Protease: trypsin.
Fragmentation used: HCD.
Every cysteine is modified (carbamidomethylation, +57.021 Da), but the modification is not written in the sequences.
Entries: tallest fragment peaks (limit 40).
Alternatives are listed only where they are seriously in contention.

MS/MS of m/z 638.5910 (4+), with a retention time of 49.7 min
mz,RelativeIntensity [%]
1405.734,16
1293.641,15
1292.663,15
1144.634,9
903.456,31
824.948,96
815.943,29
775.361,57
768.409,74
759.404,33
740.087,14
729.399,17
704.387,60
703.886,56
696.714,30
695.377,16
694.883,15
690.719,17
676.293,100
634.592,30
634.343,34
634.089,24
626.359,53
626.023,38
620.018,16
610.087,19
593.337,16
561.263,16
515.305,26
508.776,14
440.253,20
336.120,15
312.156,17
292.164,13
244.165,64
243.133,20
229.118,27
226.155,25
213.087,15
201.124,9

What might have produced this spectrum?
DGYKPDVKIEYVDETGRKLTPK, confident, 99%

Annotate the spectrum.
{"PD internal": 213.087, "y2-H2O": 226.155, "IE internal": 243.133, "y2": 244.165, "YK internal": 292.164, "PDV internal": 312.156, "b3": 336.120, "KPDV internal": 440.253, "b9 2+": 508.776, "y9 2+": 515.305, "b5": 561.263, "y16 3+": 626.023, "y16 3+ iso1": 626.359, "precursor-H2O 4+": 634.089, "precursor-H2O 4+ iso1": 634.343, "precursor-H2O 4+ iso2": 634.592, "b6": 676.293, "y12-H2O 2+": 694.883, "y12-NH3 2+": 695.377, "y18 3+": 696.714, "y12 2+": 703.886, "y12 2+ iso1": 704.387, "y13-H2O 2+": 759.404, "y13 2+": 768.409, "b7": 775.361, "y14-H2O 2+": 815.943, "y14 2+": 824.948, "b8": 903.456, "y10": 1144.634}

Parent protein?
U4/U6.U5 tri-snRNP-associated protein 1 (SART1, O43290), residues 702 to 723.

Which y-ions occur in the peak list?
y2, y9, y10, y12, y13, y14, y16 and y18.